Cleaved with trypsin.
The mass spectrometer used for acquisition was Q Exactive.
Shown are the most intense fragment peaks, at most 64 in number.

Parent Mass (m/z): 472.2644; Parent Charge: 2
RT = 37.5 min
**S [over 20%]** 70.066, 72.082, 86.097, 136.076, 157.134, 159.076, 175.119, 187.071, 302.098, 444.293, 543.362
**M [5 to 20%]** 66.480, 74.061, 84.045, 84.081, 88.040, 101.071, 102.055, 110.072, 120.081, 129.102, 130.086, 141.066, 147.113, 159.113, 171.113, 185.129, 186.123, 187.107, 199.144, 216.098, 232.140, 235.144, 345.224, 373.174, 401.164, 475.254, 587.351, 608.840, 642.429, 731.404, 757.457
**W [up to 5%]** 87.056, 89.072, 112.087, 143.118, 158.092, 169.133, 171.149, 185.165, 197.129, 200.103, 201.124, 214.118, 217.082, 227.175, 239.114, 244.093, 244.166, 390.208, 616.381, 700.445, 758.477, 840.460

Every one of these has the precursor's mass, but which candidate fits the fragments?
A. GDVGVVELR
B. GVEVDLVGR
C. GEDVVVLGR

Answer: C

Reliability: 99%
Interpreted peaks: {"y1": 175.119, "y2": 232.140, "y3": 345.224, "y4": 444.293, "y5": 543.362, "y6": 642.429, "y7": 757.457, "b2": 187.071, "b3": 302.098, "b4": 401.164, "y1-NH3": 158.092, "a2": 159.076, "a4": 373.174, "internal LG-CO": 143.118, "internal LG": 171.113, "internal VV-CO": 171.149, "internal VV": 199.144, "imm V": 72.082, "imm E-H2O": 84.045, "imm L/I": 86.097, "imm D": 88.040, "imm E": 102.055, "imm R-NH3": 112.087}